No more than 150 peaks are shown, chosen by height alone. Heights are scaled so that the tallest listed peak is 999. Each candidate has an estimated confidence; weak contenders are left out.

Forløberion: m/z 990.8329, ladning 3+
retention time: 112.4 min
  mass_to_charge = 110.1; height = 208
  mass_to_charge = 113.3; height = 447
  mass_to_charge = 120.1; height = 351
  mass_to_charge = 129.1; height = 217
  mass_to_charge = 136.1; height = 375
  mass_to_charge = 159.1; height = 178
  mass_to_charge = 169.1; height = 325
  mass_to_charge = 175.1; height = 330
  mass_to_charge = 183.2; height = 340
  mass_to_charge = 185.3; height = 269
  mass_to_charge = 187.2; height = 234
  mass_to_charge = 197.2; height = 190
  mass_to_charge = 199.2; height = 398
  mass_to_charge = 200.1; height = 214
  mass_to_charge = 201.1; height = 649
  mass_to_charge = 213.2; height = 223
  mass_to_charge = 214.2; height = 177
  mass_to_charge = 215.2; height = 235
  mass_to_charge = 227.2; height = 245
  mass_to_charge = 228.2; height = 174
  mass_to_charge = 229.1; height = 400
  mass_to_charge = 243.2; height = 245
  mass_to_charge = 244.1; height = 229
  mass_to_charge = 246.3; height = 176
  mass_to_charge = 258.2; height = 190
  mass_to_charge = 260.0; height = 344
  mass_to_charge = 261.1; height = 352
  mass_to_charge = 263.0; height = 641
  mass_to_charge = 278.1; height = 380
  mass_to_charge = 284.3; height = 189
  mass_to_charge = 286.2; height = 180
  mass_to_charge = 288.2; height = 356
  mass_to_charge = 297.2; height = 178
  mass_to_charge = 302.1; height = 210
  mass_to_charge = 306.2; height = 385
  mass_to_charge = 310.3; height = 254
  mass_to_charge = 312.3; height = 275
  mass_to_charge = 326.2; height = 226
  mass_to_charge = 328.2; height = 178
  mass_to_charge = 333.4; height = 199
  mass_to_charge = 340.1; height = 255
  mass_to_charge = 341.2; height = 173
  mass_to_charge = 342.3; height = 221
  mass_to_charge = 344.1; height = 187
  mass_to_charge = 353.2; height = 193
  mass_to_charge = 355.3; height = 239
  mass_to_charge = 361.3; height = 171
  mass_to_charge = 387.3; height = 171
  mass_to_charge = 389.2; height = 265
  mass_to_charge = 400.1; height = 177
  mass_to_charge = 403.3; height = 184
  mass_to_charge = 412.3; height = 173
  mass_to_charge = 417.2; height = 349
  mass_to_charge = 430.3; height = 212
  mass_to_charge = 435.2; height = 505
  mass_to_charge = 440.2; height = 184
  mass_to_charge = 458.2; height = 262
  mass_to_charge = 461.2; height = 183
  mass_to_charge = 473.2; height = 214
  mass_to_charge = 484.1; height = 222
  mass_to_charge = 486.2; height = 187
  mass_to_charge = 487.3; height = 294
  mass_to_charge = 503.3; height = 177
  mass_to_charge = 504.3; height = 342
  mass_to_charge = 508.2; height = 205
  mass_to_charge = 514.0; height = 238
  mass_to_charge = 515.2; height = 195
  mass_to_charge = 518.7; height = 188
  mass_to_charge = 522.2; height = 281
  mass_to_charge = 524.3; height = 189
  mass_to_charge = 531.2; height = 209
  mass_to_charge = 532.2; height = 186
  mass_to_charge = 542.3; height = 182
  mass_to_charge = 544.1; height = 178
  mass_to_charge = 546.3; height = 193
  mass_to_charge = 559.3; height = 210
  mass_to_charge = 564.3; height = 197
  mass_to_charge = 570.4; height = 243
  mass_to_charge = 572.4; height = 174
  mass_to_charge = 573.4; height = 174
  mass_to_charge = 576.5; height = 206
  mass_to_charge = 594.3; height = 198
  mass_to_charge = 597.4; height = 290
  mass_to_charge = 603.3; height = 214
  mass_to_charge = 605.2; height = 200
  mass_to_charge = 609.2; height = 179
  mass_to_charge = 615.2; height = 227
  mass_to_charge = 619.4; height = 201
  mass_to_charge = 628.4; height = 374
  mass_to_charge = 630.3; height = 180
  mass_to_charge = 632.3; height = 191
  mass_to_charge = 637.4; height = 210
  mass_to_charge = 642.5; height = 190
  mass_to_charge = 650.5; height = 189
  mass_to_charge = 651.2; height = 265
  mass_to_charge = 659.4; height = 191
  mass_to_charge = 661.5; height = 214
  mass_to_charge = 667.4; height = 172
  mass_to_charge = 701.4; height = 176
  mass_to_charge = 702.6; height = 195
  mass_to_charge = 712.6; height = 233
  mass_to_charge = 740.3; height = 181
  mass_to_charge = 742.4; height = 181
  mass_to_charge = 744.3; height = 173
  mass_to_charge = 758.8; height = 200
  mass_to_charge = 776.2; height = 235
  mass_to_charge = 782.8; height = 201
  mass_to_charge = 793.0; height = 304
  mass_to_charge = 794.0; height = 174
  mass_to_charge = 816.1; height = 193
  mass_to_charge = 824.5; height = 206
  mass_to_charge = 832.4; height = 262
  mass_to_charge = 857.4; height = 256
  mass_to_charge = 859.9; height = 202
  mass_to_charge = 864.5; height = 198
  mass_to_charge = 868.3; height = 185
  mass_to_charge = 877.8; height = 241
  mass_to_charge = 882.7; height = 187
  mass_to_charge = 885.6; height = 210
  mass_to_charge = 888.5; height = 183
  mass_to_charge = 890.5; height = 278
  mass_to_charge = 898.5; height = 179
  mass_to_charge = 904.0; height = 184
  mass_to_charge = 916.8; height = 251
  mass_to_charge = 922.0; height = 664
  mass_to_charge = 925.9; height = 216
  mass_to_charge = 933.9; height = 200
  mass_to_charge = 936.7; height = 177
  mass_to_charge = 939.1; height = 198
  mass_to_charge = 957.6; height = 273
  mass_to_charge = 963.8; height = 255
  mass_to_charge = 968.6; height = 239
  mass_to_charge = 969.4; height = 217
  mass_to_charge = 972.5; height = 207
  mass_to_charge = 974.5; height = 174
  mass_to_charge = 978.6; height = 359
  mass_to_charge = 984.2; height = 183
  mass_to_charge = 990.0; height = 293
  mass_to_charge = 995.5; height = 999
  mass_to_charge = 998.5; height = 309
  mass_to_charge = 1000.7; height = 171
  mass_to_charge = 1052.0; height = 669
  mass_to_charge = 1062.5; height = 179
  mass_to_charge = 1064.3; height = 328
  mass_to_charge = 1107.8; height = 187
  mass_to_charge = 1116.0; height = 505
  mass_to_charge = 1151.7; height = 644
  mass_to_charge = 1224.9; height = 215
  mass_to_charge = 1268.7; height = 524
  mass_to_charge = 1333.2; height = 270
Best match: (+57.02)-M(+15.99)TESFAQLFEESLKEIETRPGSIVR
Estimated probability: 75%
Measured neutral mass: 2969.477 Da
Annotation: y1 (175.1); y3 (387.3); y5 (531.2); y6 (628.4); y8 (885.6); y14++ (793.0); y16++ (922.0); y17++ (995.5); y18++ (1052.0); y19++ (1116.0); y20++ (1151.7); y22++ (1268.7); y23++ (1333.2); b2 (306.2); b3 (435.2); b4 (522.2); b6 (740.3); b7 (868.3); b2-H2O (288.2); b3-H2O (417.2); b4-H2O (504.3); a2 (278.1); imm(F) (120.1)

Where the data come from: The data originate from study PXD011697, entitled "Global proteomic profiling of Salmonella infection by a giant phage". Sample details: organism: Salmonella enterica serovar Typhimurium; material: cells; medium: M9CA medium with glucose. enzyme=trypsin. The instrument in this experiment was Orbitrap Fusion Lumos. Low-resolution MS/MS; allow 0.5 m/z on fragment masses.